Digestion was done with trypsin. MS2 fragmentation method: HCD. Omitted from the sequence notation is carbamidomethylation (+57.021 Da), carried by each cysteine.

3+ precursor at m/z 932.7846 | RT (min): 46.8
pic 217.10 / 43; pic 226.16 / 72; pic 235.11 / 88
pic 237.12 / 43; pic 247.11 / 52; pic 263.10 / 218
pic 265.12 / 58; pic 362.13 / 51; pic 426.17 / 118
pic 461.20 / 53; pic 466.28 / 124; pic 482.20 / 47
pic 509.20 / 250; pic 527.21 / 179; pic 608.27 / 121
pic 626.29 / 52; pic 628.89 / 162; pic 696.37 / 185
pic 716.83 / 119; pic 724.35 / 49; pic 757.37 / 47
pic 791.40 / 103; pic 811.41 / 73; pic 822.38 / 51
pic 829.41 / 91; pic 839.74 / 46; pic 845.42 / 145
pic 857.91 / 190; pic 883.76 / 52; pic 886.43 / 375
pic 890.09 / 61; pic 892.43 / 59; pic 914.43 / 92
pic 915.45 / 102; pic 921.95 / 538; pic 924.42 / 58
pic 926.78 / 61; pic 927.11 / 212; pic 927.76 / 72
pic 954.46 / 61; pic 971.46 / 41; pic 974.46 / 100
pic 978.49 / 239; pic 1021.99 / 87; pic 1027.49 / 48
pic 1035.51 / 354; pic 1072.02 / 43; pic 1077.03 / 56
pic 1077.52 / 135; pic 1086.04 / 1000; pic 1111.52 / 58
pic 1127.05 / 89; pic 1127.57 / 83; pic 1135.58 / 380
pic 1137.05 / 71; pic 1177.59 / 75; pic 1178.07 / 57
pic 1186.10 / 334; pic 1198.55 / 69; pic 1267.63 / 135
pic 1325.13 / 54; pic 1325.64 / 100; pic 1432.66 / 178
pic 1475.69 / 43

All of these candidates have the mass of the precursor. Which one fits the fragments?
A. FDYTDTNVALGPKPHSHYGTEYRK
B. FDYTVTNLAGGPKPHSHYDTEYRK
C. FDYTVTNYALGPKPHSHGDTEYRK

Candidate B. Series b and y, matched ions: 10 for A, 25 for B and 15 for C.

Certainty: secure
Annotated peaks: y(3) (466.28), y(5) (696.37), y(6) (811.41), y(7) (974.46), y(8) (1111.52), y(9) (1198.55), y(11) (1432.66), y(11)++ (716.83), y(13)++ (829.41), y(14)++ (857.91), y(15)++ (886.43), y(16)++ (921.95), y(17)++ (978.49), y(18)++ (1035.51), y(19)++ (1086.04), y(20)++ (1135.58), y(21)++ (1186.10), y(22)++ (1267.63), y(22)+++ (845.42), y(23)++ (1325.13), y(23)+++ (883.76), b(2) (263.10), b(3) (426.17), b(4) (527.21), b(5) (626.29), b(8) (954.46), b(23)++ (1325.64), y(19)-H2O++ (1077.03), y(19)-NH3++ (1077.52), y(20)-NH3++ (1127.05), y(21)-NH3++ (1177.59), b(4)-H2O (509.20), b(5)-H2O (608.27), b(15)-NH3++ (791.40), a(2) (235.11), parent-H2O+++ (926.78), parent-NH3+++ (927.11), internal-PK (226.16), internal-YT-CO (237.12), internal-YT-H2O (247.11), internal-YT (265.12)